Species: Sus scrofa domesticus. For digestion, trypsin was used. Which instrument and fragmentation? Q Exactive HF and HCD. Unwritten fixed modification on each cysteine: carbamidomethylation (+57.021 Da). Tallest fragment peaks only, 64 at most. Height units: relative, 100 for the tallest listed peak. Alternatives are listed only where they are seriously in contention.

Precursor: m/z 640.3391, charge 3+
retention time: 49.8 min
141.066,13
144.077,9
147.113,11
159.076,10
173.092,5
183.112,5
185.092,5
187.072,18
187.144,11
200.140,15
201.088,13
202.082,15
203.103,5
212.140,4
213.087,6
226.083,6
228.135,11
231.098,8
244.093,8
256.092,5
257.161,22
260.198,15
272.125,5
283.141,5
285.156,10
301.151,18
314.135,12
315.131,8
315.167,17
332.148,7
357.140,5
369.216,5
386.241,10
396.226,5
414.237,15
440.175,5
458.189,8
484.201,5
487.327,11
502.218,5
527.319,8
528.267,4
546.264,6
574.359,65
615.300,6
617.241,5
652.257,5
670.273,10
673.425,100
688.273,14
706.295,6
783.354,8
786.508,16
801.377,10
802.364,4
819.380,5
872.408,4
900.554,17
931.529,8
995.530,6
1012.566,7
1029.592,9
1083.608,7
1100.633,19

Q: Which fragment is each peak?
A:
147.113  y1
260.198  y2
187.144  y3^2
487.327  y4
574.359  y5
673.425  y6
786.508  y7
900.554  y8
1029.592  y9
1100.633  y10
187.072  b2
706.295  b7
819.380  b8
1012.566  y9-NH3
1083.608  y10-NH3
256.092  b3-H2O
357.140  b4-H2O
458.189  b5-H2O
688.273  b7-H2O
872.408  b9-H2O
159.076  a2
173.092  int AE-CO
185.092  int TT-H2O
200.140  int NI-CO
201.088  int AE
202.082  int SN
203.103  int TT
213.087  int TE-H2O
226.083  int EN-H2O
228.135  int NI
231.098  int TE
244.093  int EN
283.141  int VSN-H2O
301.151  int VSN
314.135  int TTE-H2O
315.131  int AEN
315.167  int SNI
332.148  int TTE
414.237  int NIVS

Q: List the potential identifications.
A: ADSTTETIAENIVSNILK, probability 99%